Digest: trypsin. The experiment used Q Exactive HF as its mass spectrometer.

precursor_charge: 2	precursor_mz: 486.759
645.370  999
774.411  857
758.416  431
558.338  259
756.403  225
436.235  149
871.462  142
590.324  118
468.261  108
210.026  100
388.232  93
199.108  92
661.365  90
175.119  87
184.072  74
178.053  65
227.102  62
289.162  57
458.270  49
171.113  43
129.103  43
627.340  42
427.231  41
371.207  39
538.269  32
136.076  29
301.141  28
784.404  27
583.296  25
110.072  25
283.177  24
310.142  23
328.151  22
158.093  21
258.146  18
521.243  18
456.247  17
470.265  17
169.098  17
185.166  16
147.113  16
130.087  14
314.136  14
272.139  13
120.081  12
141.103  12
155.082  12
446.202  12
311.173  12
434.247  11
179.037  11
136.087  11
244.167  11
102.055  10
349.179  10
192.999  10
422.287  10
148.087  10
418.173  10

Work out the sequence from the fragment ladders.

The precursor appears at m/z 486.759 with charge 2+; its neutral mass is 971.503 Da.

y series, C-terminal end first, starting from the mass of water plus a proton (19.018):
y1 175.119: +156.101 = R
y? 289.162: +114.043 = perhaps N, or G + G
y? 388.232: +99.070 = V
y? 558.338: +170.106 = a gap that may be A + V, or G + L/I (this step gives no order)
y? 645.370: +87.032 = S
y? 774.411: +129.041 = E
y? 871.462: +97.051 = P
Last y -> MH+ (whole peptide): 101.05 = T

b series read N-terminus first; origin at a proton (1.007):
b2 199.108: +198.101 = a gap that may be P + T (this step gives no order)
b3 328.151: +129.043 = E

Putting the steps together: TPES<170.106>V<114.043>R. This is not a full sequence.

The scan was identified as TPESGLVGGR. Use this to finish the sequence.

Gap 170.106 -> GL (170.106)
Gap 114.043 -> GG (114.043)
Its calculated mass is 971.504 Da, and the precursor gives 971.503.

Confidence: 0.99
Annotated peaks: [(102.055, "Imm-E"), (158.093, "y1-NH3+"), (171.113, "a2+"), (175.119, "y1+"), (199.108, "b2+"), (227.102, "PE internal"), (258.146, "SGL internal"), (272.139, "y3-NH3+"), (289.162, "y3+"), (310.142, "b3-H2O+"), (314.136, "PES internal"), (328.151, "b3+"), (371.207, "y4-NH3+"), (388.232, "y4+"), (427.231, "y9-H2O++"), (436.235, "y9++"), (558.338, "y6+"), (645.370, "y7+"), (756.403, "y8-H2O+"), (774.411, "y8+"), (871.462, "y9+")]